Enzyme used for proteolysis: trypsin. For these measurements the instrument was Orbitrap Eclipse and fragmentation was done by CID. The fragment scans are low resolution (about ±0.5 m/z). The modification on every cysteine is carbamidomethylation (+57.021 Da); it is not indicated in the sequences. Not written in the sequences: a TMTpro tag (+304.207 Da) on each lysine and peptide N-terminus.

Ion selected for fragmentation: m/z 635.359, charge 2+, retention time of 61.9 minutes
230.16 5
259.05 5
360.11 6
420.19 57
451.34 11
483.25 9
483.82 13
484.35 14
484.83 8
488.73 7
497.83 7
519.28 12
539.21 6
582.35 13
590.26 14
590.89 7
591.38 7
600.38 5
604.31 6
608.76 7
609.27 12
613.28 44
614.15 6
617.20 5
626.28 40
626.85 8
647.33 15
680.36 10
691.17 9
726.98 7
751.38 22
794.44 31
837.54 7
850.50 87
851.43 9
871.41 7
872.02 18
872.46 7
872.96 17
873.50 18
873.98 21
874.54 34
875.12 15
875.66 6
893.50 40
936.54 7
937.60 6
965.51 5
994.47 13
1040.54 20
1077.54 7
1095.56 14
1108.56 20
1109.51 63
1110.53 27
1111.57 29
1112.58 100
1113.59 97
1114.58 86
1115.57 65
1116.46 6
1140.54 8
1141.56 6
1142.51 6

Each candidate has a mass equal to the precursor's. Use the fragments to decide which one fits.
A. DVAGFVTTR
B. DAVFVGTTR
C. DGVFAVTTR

Candidate A.

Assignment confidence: 0.99
Matched peaks: y2-NH3 259.05, y3-NH3 360.11, b1 420.19, b2 519.28, b3 590.26, precursor-H2O++ 626.28, b4 647.33, y6 680.36, y7 751.38, b5 794.44, y8 850.50, y8 M+1 851.43, b6 893.50, b7 994.47, b8-H2O 1077.54, b8 1095.56